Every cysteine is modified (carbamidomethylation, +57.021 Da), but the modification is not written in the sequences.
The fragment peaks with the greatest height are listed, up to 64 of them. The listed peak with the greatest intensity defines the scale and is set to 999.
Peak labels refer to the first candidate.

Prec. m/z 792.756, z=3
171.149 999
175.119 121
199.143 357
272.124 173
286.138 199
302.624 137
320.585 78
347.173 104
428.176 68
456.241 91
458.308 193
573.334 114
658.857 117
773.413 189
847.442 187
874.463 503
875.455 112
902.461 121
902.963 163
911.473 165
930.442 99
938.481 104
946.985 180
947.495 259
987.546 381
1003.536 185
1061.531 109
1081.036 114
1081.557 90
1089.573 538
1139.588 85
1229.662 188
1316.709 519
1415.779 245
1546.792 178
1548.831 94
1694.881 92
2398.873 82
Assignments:
y1	175.12
y4	458.31
y5	573.33
y7	773.41
y8	874.46
y9	987.55
y11	1229.66
y12	1316.71
y12(2+)	658.86
y13	1415.78
y15(2+)	847.44
y16(2+)	911.47
y17(2+)	946.99
y18(2+)	1003.54
y20(2+)	1089.57
b2	199.14
b17(2+)	902.46
y16-NH3(2+)	902.96
y17-NH3(2+)	938.48
y20-NH3(2+)	1081.04
a2	171.15
VGD internal	272.12
GDL internal	286.14
Peptide call: VVGDLAQFMVSNKLTAEDVIAR
Est. probability: 99%
Not ruled out: none close
Modifications: none; Formula: C104H174N28O33S; Monoisotopic mass: 2375.2519 Da; Protein match: Pyruvate carboxylase (ASPBRDRAFT_127560, A0A1L9UI34); Taxon: Aspergillus brasiliensis; Observed mass: 2375.246 Da; Order not fixed by the main ion series: G3-D4, F8-M9, N12-K13, A16-E17, V19-A21

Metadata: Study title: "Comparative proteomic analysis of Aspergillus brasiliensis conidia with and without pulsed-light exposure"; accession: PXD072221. Taxonomy: Aspergillus brasiliensis CBS 101740. Sample conditions: strain: CBS 101740; material: conidia; treatment: untreated control; dose: 0 J/cm2. The peptides result from digestion with trypsin. Acquisition instrument: Q Exactive HF.